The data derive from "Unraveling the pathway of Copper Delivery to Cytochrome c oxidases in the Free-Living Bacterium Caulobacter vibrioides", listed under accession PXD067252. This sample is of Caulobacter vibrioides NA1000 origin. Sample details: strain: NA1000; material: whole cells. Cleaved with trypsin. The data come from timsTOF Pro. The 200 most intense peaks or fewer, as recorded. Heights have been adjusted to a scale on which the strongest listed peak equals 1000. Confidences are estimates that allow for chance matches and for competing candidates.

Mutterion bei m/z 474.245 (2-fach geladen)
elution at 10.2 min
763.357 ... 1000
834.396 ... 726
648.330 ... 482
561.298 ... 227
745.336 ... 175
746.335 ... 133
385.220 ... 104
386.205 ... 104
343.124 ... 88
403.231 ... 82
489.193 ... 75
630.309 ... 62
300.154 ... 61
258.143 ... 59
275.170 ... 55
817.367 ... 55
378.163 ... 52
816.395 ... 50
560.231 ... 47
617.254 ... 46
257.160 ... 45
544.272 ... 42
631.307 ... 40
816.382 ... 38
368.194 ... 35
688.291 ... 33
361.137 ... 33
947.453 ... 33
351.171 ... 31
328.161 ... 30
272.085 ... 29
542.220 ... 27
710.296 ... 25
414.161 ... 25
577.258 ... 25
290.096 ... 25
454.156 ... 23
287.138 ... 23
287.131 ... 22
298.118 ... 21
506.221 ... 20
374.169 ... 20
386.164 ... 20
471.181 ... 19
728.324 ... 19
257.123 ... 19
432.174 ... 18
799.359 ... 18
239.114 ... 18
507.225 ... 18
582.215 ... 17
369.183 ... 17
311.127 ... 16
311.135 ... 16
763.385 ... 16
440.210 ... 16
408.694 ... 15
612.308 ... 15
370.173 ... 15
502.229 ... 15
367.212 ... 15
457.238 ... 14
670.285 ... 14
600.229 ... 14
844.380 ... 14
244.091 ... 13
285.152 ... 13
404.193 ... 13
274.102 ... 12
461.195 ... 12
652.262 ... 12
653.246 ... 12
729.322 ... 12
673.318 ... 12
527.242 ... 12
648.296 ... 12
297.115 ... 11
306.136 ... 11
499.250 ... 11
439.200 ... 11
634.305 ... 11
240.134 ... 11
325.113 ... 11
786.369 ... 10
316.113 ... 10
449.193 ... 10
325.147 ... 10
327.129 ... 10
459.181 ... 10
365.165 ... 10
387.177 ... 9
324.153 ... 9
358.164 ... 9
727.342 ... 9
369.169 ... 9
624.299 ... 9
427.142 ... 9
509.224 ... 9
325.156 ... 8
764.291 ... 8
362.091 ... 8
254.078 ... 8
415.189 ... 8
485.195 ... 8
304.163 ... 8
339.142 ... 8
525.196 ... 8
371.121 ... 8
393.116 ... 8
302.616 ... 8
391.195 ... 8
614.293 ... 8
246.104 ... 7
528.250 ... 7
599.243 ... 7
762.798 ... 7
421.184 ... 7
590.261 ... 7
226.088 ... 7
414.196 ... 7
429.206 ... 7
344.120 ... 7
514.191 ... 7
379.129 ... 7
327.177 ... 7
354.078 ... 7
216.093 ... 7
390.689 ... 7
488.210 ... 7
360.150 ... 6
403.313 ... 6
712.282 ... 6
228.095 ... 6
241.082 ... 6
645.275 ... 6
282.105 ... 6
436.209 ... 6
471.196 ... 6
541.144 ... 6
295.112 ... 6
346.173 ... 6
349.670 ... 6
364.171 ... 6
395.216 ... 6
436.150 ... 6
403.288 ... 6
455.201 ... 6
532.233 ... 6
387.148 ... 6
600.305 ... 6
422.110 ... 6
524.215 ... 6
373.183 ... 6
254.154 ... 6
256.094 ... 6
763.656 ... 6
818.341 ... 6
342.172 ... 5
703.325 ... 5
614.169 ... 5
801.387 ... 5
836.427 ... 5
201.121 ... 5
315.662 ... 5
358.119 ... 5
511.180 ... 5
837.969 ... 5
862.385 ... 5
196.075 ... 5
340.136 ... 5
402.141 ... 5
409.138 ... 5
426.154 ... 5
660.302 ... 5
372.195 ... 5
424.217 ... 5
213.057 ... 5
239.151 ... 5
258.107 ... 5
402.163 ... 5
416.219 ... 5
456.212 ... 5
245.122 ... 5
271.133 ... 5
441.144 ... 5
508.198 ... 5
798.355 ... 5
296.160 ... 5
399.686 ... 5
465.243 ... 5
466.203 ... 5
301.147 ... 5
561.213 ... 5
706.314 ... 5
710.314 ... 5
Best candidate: LADSSAQQK
P(correct): 99%
Monoisotopic mass: 946.4720 Da | Matched intensity: 64% | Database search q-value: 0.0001 | Protein: Intermediate filament-like cell shape determinant creS (creS, A0A0H3CD98) | Precursor neutral mass: 946.475 Da | Residues whose order the peaks leave open: S5-A6, Q8-K9
Peak annotations:
256.094 → int. ADS-H2O
257.123 → int. QQ
257.160 → y(2)-H2O
258.143 → y(2)-NH3
272.085 → int. DSS-H2O
274.102 → int. ADS
275.170 → y(2)
290.096 → int. DSS
300.154 → b(3)
315.662 → y(6)-H2O 2+
328.161 → int. AQQ
361.137 → int. ADSS
373.183 → y(7)-H2O 2+
374.169 → int. SSAQ
385.220 → y(3)-H2O
386.205 → y(3)-NH3
403.231 → y(3)
408.694 → y(8)-H2O 2+
456.212 → b(5)-H2O
457.238 → y(4)-NH3
465.243 → precursor-H2O 2+
527.242 → b(6)-H2O
528.250 → b(6)-H2O isotope
544.272 → y(5)-NH3
561.298 → y(5)
648.330 → y(6)
673.318 → b(7)
745.336 → y(7)-H2O
746.335 → y(7)-H2O isotope
763.357 → y(7)
816.382 → y(8)-H2O
817.367 → y(8)-NH3
834.396 → y(8)